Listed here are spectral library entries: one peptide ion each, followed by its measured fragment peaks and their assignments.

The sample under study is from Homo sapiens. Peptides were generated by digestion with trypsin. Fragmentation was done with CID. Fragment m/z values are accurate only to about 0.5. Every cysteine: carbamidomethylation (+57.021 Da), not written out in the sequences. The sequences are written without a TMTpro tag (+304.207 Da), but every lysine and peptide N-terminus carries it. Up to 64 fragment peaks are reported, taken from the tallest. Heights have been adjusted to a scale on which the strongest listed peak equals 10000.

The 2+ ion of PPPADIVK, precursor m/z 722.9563
mz 1291.99 intens 749
mz 1291.08 intens 5239
mz 1290.10 intens 7954
mz 1289.00 intens 4678
mz 1288.01 intens 3701
mz 1287.00 intens 2136
mz 1286.01 intens 2240
mz 1285.01 intens 8169
mz 1284.00 intens 6069
mz 1273.08 intens 477
mz 1217.21 intens 431
mz 1216.03 intens 2759
mz 1213.94 intens 447
mz 1212.96 intens 1506
mz 1141.90 intens 471
mz 1140.98 intens 3650
mz 1069.84 intens 2208
mz 1044.95 intens 1049 (y7+i)
mz 1043.89 intens 10000 (y7)
mz 1025.90 intens 433 (y7-18)
mz 1011.68 intens 621
mz 1006.47 intens 588
mz 995.77 intens 460 (b7+i)
mz 994.81 intens 6768 (b7)
mz 970.80 intens 2651
mz 946.78 intens 2183 (y6)
mz 937.75 intens 1127
mz 919.75 intens 772
mz 895.65 intens 3767 (b6)
mz 823.63 intens 2290
mz 814.48 intens 897
mz 808.67 intens 903
mz 783.61 intens 752 (b5+i)
mz 782.63 intens 8979 (b5)
mz 778.68 intens 1327 (y4)
mz 714.10 intens 3352 (p-18^2)
mz 704.85 intens 662
mz 701.62 intens 1342
mz 693.59 intens 889
mz 682.65 intens 423
mz 667.36 intens 985
mz 663.61 intens 9849 (y3)
mz 662.62 intens 443
mz 647.61 intens 442
mz 637.57 intens 1112
mz 622.49 intens 3752
mz 608.62 intens 773
mz 606.80 intens 433
mz 594.44 intens 442
mz 571.85 intens 773
mz 571.04 intens 4656
mz 550.55 intens 3386 (y2)
mz 522.51 intens 896 (y7^2)
mz 508.47 intens 3369
mz 475.44 intens 2554
mz 451.44 intens 7529 (y1)
mz 450.58 intens 472
mz 447.41 intens 420
mz 388.33 intens 437
mz 376.37 intens 2766
mz 374.38 intens 463 (a1)
mz 348.41 intens 599
mz 305.32 intens 2141
mz 230.27 intens 669
Probability: 0.98

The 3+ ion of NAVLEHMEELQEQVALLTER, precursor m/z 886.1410
mz 1272.74 intens 1434
mz 1231.68 intens 1730
mz 1213.71 intens 1390
mz 1186.75 intens 1659 (y10)
mz 1156.95 intens 6812
mz 1148.70 intens 1517
mz 1147.84 intens 6719
mz 1127.17 intens 1877
mz 1123.87 intens 1812
mz 1107.21 intens 2947
mz 1098.38 intens 1974
mz 1075.91 intens 1951
mz 1070.83 intens 3306
mz 1070.03 intens 2211 (b16^2)
mz 1059.70 intens 1345
mz 1058.74 intens 1990
mz 1057.92 intens 2188
mz 1056.85 intens 10000
mz 1039.40 intens 2742
mz 1014.62 intens 1584
mz 1013.79 intens 3596 (b15^2)
mz 1009.99 intens 1290
mz 1007.29 intens 5625
mz 1001.48 intens 2166
mz 1000.64 intens 1544
mz 995.40 intens 1804
mz 979.22 intens 1296
mz 978.28 intens 4707 (b14^2 or y16^2)
mz 955.38 intens 1647
mz 950.75 intens 3286
mz 929.63 intens 2240 (y8)
mz 928.74 intens 2225 (b13^2)
mz 914.09 intens 8218
mz 899.48 intens 1425
mz 865.43 intens 1815
mz 864.71 intens 1764 (b12^2)
mz 848.59 intens 2771
mz 831.45 intens 2037 (b5)
mz 828.89 intens 1824
mz 818.09 intens 1643
mz 800.57 intens 2408
mz 799.83 intens 1819 (b11^2)
mz 794.60 intens 1388
mz 793.67 intens 1630
mz 787.47 intens 2053
mz 786.51 intens 5337
mz 765.68 intens 9468
mz 738.49 intens 3069
mz 736.66 intens 1306
mz 735.72 intens 1377
mz 732.72 intens 4709
mz 704.72 intens 2776
mz 702.41 intens 2930 (y6 or b4)
mz 679.63 intens 6694 (b9^2)
mz 672.42 intens 1594
mz 671.65 intens 7510
mz 631.40 intens 1277 (y5)
mz 615.10 intens 2380 (b8^2)
mz 550.49 intens 1631 (b7^2)
mz 542.35 intens 2947
mz 484.89 intens 3533 (b6^2)
mz 451.36 intens 2152
mz 428.36 intens 5513
mz 405.30 intens 1244 (y3)
Probability: 0.99

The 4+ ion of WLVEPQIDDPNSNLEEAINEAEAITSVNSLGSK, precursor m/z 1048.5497
mz 1511.68 intens 1488 (y26^2)
mz 1498.72 intens 1914
mz 1455.10 intens 855
mz 1454.15 intens 1346 (y25^2)
mz 1442.15 intens 795 (b23^2)
mz 1401.97 intens 1716 (b9+i)
mz 1401.01 intens 3237 (b9)
mz 1397.53 intens 1122
mz 1396.62 intens 3052 (y24^2)
mz 1356.54 intens 911
mz 1355.55 intens 3916
mz 1306.51 intens 1022 (b20^2)
mz 1287.00 intens 922 (b8+i)
mz 1285.87 intens 1571 (b8)
mz 1248.13 intens 1049
mz 1217.48 intens 862
mz 1196.92 intens 1008 (y9)
mz 1193.92 intens 1091
mz 1190.42 intens 1052 (y20^2)
mz 1185.90 intens 931
mz 1184.96 intens 2286 (b18^2)
mz 1171.85 intens 763 (b7+i)
mz 1170.86 intens 1897 (b7)
mz 1133.89 intens 2805 (y19^2)
mz 1128.46 intens 1720 (b17^2)
mz 1126.01 intens 858
mz 1124.96 intens 842
mz 1121.56 intens 1006
mz 1120.86 intens 1161
mz 1115.73 intens 1028
mz 1115.02 intens 2090
mz 1095.83 intens 1124 (y8)
mz 1089.39 intens 825
mz 1083.78 intens 757 (b16-18^2)
mz 1057.76 intens 969 (b6)
mz 969.80 intens 835
mz 968.80 intens 771
mz 964.23 intens 3821
mz 963.59 intens 3823 (b14^2)
mz 960.26 intens 850 (y16-18^2)
mz 954.77 intens 1149
mz 931.58 intens 765
mz 925.41 intens 920
mz 919.53 intens 1007
mz 912.79 intens 1021 (y15^2)
mz 909.66 intens 2408 (y6)
mz 875.62 intens 785
mz 874.60 intens 1042
mz 865.40 intens 793
mz 833.59 intens 2847 (b4+i)
mz 832.60 intens 10000 (b4)
mz 831.70 intens 765
mz 795.65 intens 1152 (y5)
mz 708.62 intens 1130 (y4)
mz 704.53 intens 725 (b3+i)
mz 703.55 intens 2893 (b3)
mz 604.41 intens 861 (b2)
mz 596.47 intens 971 (y3+i)
mz 595.47 intens 5605 (y3)
mz 586.06 intens 971
mz 538.42 intens 1780 (y2)
mz 491.38 intens 720 (b1)
mz 451.41 intens 2429 (y1)
mz 435.31 intens 786
Probability: 0.99